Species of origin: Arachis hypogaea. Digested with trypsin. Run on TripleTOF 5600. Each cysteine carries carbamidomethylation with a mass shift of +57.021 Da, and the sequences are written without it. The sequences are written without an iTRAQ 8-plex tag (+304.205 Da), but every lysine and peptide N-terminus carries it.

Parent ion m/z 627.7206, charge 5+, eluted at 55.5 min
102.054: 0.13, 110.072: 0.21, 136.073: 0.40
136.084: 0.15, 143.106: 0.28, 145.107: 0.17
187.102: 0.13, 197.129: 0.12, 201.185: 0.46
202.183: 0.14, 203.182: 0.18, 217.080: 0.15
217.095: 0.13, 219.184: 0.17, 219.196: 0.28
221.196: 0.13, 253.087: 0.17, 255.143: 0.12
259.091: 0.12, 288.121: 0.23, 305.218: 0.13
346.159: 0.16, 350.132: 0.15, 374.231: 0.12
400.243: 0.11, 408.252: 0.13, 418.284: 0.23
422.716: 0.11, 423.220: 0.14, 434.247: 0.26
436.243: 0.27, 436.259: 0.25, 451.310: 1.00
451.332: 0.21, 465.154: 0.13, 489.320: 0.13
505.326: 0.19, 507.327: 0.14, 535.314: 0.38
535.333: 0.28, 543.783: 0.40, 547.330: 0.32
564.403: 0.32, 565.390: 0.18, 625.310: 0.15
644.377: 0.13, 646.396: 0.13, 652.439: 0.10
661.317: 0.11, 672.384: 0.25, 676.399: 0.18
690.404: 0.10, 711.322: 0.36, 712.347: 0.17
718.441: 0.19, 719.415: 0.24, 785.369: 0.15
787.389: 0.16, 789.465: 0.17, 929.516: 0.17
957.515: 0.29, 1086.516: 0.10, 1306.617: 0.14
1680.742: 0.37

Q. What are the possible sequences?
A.
- MVHN[Deamidated]GIEYGDMQLISEAYDVLK, 98%

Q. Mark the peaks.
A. [(102.054, "imm. E"), (110.072, "imm. H"), (136.073, "imm. Y"), (350.132, "internal-EYG"), (408.252, "a(1)"), (422.716, "b(5)++"), (436.259, "b(1)"), (451.310, "y(1)"), (507.327, "a(2)"), (535.314, "b(2)"), (543.783, "b(7)++"), (564.403, "y(2)"), (625.310, "b(8)++"), (644.377, "a(3)"), (672.384, "b(3)"), (711.322, "b(10)++"), (719.415, "y(10)-NH3++"), (787.389, "b(4)"), (929.516, "a(6)"), (957.515, "b(6)"), (1306.617, "b(9)"), (1680.742, "b(12)")]

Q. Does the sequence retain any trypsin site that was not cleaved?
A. Missed cleavages: none.

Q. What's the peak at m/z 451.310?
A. The signal at m/z 451.310 is annotated y(1): the last residue (K), charge 1+.

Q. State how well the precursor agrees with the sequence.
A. m/z (calc) = 627.7258; error = -8.3 ppm.